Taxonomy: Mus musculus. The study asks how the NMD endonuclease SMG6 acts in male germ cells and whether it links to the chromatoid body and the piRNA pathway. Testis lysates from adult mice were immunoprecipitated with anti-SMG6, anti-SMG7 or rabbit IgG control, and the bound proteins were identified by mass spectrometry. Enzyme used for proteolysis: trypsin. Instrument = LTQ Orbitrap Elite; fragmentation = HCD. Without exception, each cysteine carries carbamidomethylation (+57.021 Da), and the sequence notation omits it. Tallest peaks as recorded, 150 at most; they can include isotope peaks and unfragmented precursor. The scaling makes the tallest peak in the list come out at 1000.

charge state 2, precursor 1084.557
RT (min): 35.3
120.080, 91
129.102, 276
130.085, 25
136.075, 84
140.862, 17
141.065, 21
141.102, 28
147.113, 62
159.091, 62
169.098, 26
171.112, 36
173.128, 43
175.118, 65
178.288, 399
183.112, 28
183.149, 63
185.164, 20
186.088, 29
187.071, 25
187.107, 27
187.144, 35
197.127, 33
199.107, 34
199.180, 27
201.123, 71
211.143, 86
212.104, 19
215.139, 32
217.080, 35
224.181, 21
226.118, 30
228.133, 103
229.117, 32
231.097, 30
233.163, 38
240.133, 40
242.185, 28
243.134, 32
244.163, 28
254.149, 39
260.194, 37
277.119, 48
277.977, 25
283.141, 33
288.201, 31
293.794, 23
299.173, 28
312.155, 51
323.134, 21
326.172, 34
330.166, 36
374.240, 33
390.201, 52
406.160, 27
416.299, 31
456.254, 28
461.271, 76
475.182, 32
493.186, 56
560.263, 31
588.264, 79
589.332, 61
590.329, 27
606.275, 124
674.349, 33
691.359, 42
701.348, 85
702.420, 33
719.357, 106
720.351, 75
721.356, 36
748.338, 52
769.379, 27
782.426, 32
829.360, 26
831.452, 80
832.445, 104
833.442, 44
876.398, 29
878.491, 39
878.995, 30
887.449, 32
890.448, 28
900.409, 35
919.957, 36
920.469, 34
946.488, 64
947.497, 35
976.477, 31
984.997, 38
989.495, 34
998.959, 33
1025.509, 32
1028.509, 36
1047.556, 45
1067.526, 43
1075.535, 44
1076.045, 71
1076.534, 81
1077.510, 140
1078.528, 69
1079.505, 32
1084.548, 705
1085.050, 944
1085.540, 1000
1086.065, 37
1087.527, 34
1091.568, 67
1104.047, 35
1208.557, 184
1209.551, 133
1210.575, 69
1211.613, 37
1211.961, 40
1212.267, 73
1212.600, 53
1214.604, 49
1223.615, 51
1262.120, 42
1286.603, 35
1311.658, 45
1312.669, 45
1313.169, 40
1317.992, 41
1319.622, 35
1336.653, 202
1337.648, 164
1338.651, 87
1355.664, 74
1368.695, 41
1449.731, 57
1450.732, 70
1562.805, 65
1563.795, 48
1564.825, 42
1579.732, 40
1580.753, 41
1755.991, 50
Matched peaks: [(120.080, "imm(F)"), (129.102, "y1-H2O"), (130.085, "y1-NH3"), (147.113, "y1"), (173.128, "a2"), (183.112, "b2-H2O"), (201.123, "b2"), (242.185, "y2-H2O"), (260.194, "y2"), (312.155, "b3-H2O"), (330.166, "b3"), (374.240, "y3"), (390.201, "internal-FEL"), (406.160, "internal-EFE"), (461.271, "y4"), (588.264, "b5-H2O"), (589.332, "y5"), (606.275, "b5"), (691.359, "a6"), (701.348, "b6-H2O"), (702.420, "y6"), (719.357, "b6"), (831.452, "y7"), (832.445, "b7"), (833.442, "b7 iso1"), (919.957, "y15^2+"), (946.488, "y8"), (947.497, "y8 iso1"), (1075.535, "parent-H2O^2+"), (1076.045, "parent-NH3^2+"), (1077.510, "y9"), (1084.548, "parent^2+"), (1085.050, "parent^2+ iso1"), (1091.568, "b9"), (1208.557, "y10"), (1209.551, "y10 iso1"), (1319.622, "b11-H2O"), (1336.653, "y11"), (1337.648, "y11 iso1"), (1338.651, "y11 iso2"), (1449.731, "y12"), (1450.732, "y12 iso1"), (1562.805, "y13"), (1563.795, "y13 iso1")]
Candidates:
1. LSEFELIKMMDEIQSNLK (prob. 99%)
Modifications: none
Calculated monoisotopic mass: 2167.0905 Da
Backbone bonds with an ion: 15 of 17
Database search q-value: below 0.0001
Protein match: RING finger protein 17 (Rnf17, Q99MV7)
Protein positions: 1220-1237
Organism: Mus musculus
Neutral mass: 2167.099 Da
Order taken from the database: L1-S2, F4-E5